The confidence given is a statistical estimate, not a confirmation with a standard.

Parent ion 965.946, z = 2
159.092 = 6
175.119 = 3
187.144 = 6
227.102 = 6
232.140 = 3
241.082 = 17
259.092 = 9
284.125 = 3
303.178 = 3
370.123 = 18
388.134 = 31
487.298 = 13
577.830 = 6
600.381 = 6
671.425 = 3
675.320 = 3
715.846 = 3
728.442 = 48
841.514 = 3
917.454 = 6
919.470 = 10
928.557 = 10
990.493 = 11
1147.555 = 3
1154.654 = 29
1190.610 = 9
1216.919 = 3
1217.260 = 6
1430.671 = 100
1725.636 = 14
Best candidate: EEEIPADMVELANEWR (prob. 90%)
Modified residues: none; Elemental formula: C83H127N21O30S; Matched intensity: 52%; Backbone bonds with an ion: 7 of 15; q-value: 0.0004; Protein match: Elongation factor G 1 (fusA, Q88QN8); Location: 204-219; Organism: Pseudomonas putida; Neutral mass: 1929.877 Da; Residues whose order the peaks leave open: P5-D7, M8-V9, E10-L11, A12-W15
What each peak is: 159.092 (imm(W)), 175.119 (y1), 241.082 (b2-H2O), 259.092 (b2), 284.125 (int. PAD), 370.123 (b3-H2O), 388.134 (b3), 675.320 (y5), 715.846 (y12++), 917.454 (y7), 1147.555 (y9), 1430.671 (y12)

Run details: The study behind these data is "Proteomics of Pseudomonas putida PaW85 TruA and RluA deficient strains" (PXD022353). The sample was prepared from Pseudomonas putida KT2440. Sample conditions: strain: PaW85 (KT2440 isogenic); material: whole cells; genotype: truA deletion; medium: M9 glucose + casamino acids; time: mid-log phase. The peptides come from proteins digested with trypsin. Analysis was carried out on LTQ Orbitrap XL.